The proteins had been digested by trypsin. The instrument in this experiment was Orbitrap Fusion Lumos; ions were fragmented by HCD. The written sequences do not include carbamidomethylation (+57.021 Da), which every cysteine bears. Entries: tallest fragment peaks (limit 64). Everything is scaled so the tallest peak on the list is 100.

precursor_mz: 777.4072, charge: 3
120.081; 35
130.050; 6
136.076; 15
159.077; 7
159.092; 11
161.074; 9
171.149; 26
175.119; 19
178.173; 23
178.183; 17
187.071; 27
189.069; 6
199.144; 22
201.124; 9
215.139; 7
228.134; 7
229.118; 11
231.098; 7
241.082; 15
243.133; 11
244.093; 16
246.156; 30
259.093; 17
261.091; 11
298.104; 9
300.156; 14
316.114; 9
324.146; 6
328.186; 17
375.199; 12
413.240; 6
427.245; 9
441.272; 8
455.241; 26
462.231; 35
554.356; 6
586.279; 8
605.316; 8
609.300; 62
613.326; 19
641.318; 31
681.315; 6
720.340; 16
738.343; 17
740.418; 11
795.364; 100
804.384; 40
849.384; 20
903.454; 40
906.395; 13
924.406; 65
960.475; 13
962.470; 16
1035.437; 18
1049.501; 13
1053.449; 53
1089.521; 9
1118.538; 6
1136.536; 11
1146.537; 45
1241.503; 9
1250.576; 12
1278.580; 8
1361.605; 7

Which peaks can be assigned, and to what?
605.316 y5, 720.340 y6 +D, 849.384 y7 +E, 962.470 y8 +L, 1049.501 y9 +S, 1136.536 y10 +S, 1250.576 y11 +N, 199.144 b2 +VV, 328.186 b3 +E, 441.272 b4 +L, 554.356 b5 +L, 740.418 b7 +AD, 1361.605 y12-NH3, 681.315 y12-NH3²⁺, 171.149 a2

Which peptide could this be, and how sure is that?
VVELLADIVQNSSLEDSQ[+0.9840]IEK (0.90)

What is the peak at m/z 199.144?
The m/z 199.144 peak is b2, meaning the first 2 residues (VV), charge 1+.